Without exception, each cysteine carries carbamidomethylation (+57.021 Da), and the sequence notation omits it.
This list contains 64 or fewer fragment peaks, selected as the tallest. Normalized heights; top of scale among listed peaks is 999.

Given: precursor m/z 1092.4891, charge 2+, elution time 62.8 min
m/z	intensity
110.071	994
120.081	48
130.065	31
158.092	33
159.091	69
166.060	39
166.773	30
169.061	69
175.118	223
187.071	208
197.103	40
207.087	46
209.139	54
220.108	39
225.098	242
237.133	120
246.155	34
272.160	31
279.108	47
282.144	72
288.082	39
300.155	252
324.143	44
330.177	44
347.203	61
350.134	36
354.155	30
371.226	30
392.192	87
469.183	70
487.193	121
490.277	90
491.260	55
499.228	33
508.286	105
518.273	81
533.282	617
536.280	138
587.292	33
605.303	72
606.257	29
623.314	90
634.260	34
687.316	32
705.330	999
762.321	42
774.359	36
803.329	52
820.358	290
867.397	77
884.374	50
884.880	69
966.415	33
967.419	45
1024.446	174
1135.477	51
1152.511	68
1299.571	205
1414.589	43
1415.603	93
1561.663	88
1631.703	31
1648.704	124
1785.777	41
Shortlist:
#1 EGLVHSFDFQGFN(deam)GDWTAR 99%
Modifications: deamidation on N13
Elemental formula: C99H134N26O31
Calculated monoisotopic mass: 2182.9708 Da
Error: -3.3 ppm
Matched intensity: 86%
From protein: Ammonium transporter Rh type C (RHCG, Q9UBD6)
Location: 370-388
Taxon: Homo sapiens
Precursor neutral mass: 2182.964 Da
What each peak is: 110.071 = immonium H | 120.081 = immonium F | 158.092 = y1-NH3 | 159.091 = immonium W | 169.061 = b2-H2O | 175.118 = y1 | 187.071 = b2 | 197.103 = HS-CO internal | 207.087 = HS-H2O internal | 209.139 = VH-CO internal | 225.098 = HS internal | 237.133 = VH internal | 246.155 = y2 | 272.160 = a3 | 282.144 = b3-H2O | 288.082 = N(deam)GD internal | 300.155 = b3 | 330.177 = y3-NH3 | 347.203 = y3 | 350.134 = SFD internal | 487.193 = HSFD internal | 508.286 = a5 | 518.273 = b5-H2O | 533.282 = y4 | 536.280 = b5 | 605.303 = b6-H2O | 623.314 = b6 | 687.316 = y6-H2O | 705.330 = y6 | 803.329 = y7-NH3 | 820.358 = y7 | 867.397 = b8-H2O | 884.374 = y15-H2O^2 | 884.880 = y15-H2O^2+i | 967.419 = y8 | 1024.446 = y9 | 1135.477 = y10-NH3 | 1152.511 = y10 | 1299.571 = y11 | 1414.589 = y12 | 1561.663 = y13 | 1648.704 = y14

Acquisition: The sample analysed here came from Homo sapiens. Sample details: clinical group: histologically normal; time: adult; material: esophagus; extract: SDS-PAGE gel protein fractionation; method: gel fractionation, LTQ Orbitrap Velos; fraction: 24. Digestion enzyme: trypsin. Fragmentation was carried out by HCD.